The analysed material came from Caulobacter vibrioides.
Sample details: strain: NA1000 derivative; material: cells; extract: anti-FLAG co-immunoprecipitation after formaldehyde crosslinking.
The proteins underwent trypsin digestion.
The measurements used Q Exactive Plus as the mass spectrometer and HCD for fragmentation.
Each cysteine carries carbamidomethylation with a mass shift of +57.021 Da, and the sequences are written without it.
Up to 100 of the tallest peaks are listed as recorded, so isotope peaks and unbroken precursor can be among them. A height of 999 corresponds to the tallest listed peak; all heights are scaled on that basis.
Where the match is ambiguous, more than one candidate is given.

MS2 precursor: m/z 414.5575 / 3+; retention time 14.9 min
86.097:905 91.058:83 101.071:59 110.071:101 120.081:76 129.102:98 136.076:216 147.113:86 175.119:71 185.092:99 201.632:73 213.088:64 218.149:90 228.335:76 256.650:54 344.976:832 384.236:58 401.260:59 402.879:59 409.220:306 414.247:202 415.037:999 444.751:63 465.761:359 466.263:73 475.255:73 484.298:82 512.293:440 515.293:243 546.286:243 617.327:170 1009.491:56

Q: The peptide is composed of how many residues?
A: Residues: 11.

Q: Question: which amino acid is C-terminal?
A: Arginine, i.e. R.

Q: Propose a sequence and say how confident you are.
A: DPVITQADRAR (99%)

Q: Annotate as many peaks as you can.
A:
ion	m/z
imm. L/I	86.097
y(8)++	465.761
y(7)++	409.220
y(9)++	515.293
a(2)	185.092
y(8)++ isotope	466.263
y(3)++	201.632
y(1)	175.119
b(2)	213.088
imm. Q	101.071

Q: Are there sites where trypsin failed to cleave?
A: Yes; the enzyme missed 1, after R9.